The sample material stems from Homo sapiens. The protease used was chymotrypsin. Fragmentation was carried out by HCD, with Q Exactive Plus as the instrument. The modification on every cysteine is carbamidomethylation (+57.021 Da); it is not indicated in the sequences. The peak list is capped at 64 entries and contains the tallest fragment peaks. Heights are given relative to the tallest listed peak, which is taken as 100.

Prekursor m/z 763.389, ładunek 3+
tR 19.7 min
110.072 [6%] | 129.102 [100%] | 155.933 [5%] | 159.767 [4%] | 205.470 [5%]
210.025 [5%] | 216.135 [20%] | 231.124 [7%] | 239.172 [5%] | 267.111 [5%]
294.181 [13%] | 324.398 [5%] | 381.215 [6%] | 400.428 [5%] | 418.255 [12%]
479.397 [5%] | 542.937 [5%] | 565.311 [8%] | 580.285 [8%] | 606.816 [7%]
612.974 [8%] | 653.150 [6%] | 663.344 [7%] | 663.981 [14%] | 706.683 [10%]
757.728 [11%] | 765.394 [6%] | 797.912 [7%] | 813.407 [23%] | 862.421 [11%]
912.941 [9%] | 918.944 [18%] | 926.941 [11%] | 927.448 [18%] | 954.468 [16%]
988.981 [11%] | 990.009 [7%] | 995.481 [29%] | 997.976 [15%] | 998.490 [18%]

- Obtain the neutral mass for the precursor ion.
  2287.145 Da, calculated as (m/z − 1.00728) × 3.

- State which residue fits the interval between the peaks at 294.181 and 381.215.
  The spacing of 87.034 matches serine (S), whose residue mass is 87.032.

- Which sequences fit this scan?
  * GIKHEEAPGHRPTTNPNASKF	99%

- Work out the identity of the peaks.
  110.072 -> imm. H; 216.135 -> int(SK); 267.111 -> int(HE); 294.181 -> y2; 381.215 -> y3; 418.255 -> b4-H2O; 565.311 -> b5; 606.816 -> b11²⁺; 663.344 -> y6; 706.683 -> y19³⁺; 757.728 -> precursor-NH3³⁺; 765.394 -> b7; 797.912 -> y15²⁺; 813.407 -> b15²⁺; 862.421 -> y16²⁺; 918.944 -> b17²⁺; 926.941 -> y17²⁺; 927.448 -> y17²⁺ iso1; 954.468 -> b18²⁺; 988.981 -> b19-H2O²⁺; 995.481 -> y18²⁺; 997.976 -> b19²⁺